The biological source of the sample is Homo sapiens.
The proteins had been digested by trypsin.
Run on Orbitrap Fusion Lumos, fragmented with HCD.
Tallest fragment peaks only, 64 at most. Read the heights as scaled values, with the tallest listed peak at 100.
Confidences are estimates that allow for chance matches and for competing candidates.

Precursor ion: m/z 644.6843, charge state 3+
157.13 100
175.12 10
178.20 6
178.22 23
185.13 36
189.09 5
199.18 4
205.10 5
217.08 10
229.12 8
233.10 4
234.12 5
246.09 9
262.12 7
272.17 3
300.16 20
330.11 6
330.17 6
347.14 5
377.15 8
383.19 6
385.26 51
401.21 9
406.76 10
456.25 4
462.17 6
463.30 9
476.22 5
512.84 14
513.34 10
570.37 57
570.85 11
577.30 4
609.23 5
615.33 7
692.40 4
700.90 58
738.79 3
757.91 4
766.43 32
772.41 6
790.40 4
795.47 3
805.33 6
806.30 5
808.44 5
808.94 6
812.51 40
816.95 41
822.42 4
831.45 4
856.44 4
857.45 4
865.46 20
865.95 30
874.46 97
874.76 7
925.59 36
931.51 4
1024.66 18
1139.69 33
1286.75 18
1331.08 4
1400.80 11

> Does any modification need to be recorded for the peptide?
Reportable modification: yes; a diglycine remnant of ubiquitin on K11.

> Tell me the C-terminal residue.
The residue is arginine (R).

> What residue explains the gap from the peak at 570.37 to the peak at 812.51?
Observed 242.14, residue mass 242.14, matched to lysine (K) with a diglycine remnant of ubiquitin.

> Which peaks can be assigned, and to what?
175.12 y1, 385.26 y3, 570.37 y5, 812.51 y6, 406.76 y6^2, 925.59 y7, 463.30 y7^2, 1024.66 y8, 512.84 y8^2, 1139.69 y9, 1286.75 y10, 1400.80 y11, 700.90 y11^2, 766.43 y12^2, 816.95 y13^2, 874.46 y14^2, 185.13 b2, 300.16 b3, 401.21 b4, 757.91 y12-NH3^2, 808.44 y13-NH3^2, 865.46 y14-H2O^2, 865.95 y14-NH3^2, 383.19 b4-H2O, 157.13 a2, 189.09 internal DT-CO, 205.10 internal TM-CO, 217.08 internal DT, 229.12 internal LD, 233.10 internal TM, 234.12 internal NF-CO, 246.09 internal MN, 262.12 internal NF, 330.17 internal LDT, 377.15 internal NFD, 462.17 internal DTMN, 476.22 internal NFDV, 808.94 y13-NH3^2+i

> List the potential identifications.
ALDTMNFDVIK[GG]GKPIR
Confidence: confident
Not ruled out: n/a

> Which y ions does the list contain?
y1, y3, y5, y6, y7, y8, y9, y10, y11, y12, y13 and y14.